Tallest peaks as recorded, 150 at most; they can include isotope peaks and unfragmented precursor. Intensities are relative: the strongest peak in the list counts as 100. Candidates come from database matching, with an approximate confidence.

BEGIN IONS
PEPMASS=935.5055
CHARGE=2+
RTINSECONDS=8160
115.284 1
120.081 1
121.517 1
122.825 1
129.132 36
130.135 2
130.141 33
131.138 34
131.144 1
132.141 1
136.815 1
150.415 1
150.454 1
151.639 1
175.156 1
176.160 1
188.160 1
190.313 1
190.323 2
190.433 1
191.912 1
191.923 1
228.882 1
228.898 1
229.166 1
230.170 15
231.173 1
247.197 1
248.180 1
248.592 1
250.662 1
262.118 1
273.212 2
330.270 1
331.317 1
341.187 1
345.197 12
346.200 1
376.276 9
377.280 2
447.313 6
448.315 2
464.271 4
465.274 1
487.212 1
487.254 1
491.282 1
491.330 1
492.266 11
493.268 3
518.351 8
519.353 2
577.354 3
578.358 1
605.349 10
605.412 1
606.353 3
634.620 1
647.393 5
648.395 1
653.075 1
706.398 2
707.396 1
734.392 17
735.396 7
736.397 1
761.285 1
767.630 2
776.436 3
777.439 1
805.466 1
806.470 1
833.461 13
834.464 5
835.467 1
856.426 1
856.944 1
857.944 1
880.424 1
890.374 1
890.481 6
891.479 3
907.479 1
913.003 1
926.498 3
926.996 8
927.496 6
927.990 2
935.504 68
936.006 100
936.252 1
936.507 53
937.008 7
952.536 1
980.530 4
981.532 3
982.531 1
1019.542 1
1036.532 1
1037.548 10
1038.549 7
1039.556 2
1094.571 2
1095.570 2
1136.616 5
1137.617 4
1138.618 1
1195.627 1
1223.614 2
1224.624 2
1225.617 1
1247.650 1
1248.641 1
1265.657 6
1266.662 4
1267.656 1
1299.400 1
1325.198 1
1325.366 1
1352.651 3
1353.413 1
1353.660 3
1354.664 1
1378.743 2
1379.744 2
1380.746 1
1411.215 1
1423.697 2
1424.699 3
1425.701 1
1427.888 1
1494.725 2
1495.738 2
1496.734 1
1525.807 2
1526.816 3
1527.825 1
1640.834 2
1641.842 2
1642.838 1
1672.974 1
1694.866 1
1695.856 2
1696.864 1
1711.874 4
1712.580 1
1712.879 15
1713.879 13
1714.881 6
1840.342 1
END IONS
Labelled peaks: 376.276 y1+ | 447.313 y2+ | 518.351 y3+ | 647.393 y4+ | 776.436 y5+ | 890.481 y6+ | 1037.548 y7+ | 1136.616 y8+ | 1265.657 y9+ | 1378.743 y10+ | 1525.807 y11+ | 345.197 b1+ | 492.266 b2+ | 605.349 b3+ | 734.392 b4+ | 833.461 b5+ | 980.530 b6+ | 1094.571 b7+ | 1223.614 b8+ | 1352.651 b9+ | 1423.697 b10+ | 1494.725 b11+ | 1019.542 y7-H2O+ | 1247.650 y9-H2O+ | 464.271 a2+ | 577.354 a3+ | 706.398 a4+ | 805.466 a5+ | 952.536 a6+ | 1195.627 a8+ | 926.498 precursor-H2O++ | 926.996 precursor-NH3++ | 935.504 precursor++ | 262.118 int FN | 120.081 F immonium | 230.170 cleaved tag | 129.132 reporter ion | 130.135 reporter ion | 130.141 reporter ion | 131.138 reporter ion | 131.144 reporter ion | 132.141 reporter ion M+1 | 231.173 cleaved tag M+1 | 346.200 b1+ M+1 | 377.280 y1+ M+1 | 448.315 y2+ M+1 | 465.274 a2+ M+1 | 493.268 b2+ M+1 | 519.353 y3+ M+1 | 578.358 a3+ M+1 | 606.353 b3+ M+1 | 648.395 y4+ M+1 | 707.396 a4+ M+1 | 735.396 b4+ M+1 | 736.397 b4+ M+2 | 777.439 y5+ M+1 | 806.470 a5+ M+1 | 834.464 b5+ M+1 | 835.467 b5+ M+2 | 891.479 y6+ M+1 | 927.496 precursor-NH3++ M+1 | 927.990 precursor-NH3++ M+2 | 936.006 precursor++ M+1 | 936.507 precursor++ M+2 | 937.008 precursor++ M+3 | 981.532 b6+ M+1 | 982.531 b6+ M+2 | 1038.549 y7+ M+1 | 1039.556 y7+ M+2 | 1095.570 b7+ M+1 | 1137.617 y8+ M+1 | 1138.618 y8+ M+2 | 1224.624 b8+ M+1 | 1225.617 b8+ M+2 | 1266.662 y9+ M+1 | 1267.656 y9+ M+2 | 1353.660 b9+ M+1 | 1354.664 b9+ M+2 | 1379.744 y10+ M+1 | 1380.746 y10+ M+2 | 1424.699 b10+ M+1 | 1425.701 b10+ M+2 | 1495.738 b11+ M+1 | 1496.734 b11+ M+2 | 1526.816 y11+ M+1 | 1527.825 y11+ M+2
Proposed sequence: (+229.16)-DFIEVFNEEAAK(+229.16) (0.99)
Modified residues: a TMT 6/10/11-plex tag on the N-terminus and a TMT 6/10/11-plex tag on K12 | Elemental formula: C80[13C]8H134N16[15N]2O26 | Precursor mass error: +2.1 ppm | Taxon: Lacticaseibacillus rhamnosus | Observed mass: 1868.996 Da | Order taken from the database: none

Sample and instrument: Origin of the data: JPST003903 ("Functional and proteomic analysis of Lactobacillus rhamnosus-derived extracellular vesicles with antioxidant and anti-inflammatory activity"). organism=Lacticaseibacillus rhamnosus. Sample conditions: strain: BS-Pro-8 (KCTC 15876BP); material: bacterial vesicles (extracellular vesicles and cell-derived vesicles, pooled); method: TMT 6-plex, nano-LC C18, Orbitrap Exploris 480; tmt channels: extracellular vesicles and cell-derived vesicles. Protease used: trypsin. Tandem mass spectra were obtained by HCD.